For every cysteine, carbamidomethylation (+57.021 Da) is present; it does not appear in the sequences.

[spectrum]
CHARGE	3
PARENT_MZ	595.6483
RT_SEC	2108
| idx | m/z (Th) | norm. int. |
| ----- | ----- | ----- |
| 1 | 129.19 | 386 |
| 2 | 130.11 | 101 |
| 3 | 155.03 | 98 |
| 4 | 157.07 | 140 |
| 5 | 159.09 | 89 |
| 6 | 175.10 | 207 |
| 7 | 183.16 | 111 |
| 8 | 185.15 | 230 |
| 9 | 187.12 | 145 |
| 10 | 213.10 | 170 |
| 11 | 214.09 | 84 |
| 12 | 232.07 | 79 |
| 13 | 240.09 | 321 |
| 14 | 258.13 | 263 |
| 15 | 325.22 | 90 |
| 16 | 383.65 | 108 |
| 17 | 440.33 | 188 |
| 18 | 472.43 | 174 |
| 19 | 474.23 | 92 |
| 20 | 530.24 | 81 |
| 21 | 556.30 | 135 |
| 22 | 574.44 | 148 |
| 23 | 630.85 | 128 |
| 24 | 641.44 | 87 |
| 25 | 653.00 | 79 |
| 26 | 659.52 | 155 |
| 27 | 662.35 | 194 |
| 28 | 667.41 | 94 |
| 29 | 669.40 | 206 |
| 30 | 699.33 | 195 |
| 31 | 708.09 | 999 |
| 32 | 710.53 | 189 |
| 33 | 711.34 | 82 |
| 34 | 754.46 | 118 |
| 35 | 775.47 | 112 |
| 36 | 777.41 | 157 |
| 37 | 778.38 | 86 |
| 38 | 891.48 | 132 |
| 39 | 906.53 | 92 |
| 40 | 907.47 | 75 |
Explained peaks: y13++ = 708.09; a2 = 129.19; b3-H2O = 240.09; b3 = 258.13; y1 = 175.10; y12++ = 659.52; y10++ = 574.44; b2 or y1-H2O = 157.07; y7 = 891.48; y11++ = 630.85; y6 = 754.46; y5 = 667.41; y4 = 530.24
Possible sequences:
  GVTLPGLANAHSHAFHR (99%)
PTMs: none
Elemental formula: C79H121N27O21
Mass error: +0.0 ppm
From protein: Formiminoglutamate deiminase (hutF, A0QRN5)
Protein's organism: Mycolicibacterium smegmatis
Neutral mass: 1783.923 Da

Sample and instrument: Species sampled: Mycolicibacterium smegmatis. Experimental condition: material: whole cells; medium: Middlebrook 7H9; time: mid-exponential phase (OD600 0.8); genotype: nagA deletion mutant. Cleaved with trypsin. Spectra were acquired on Orbitrap Fusion. MS2 resolution: low (0.5 m/z tolerance).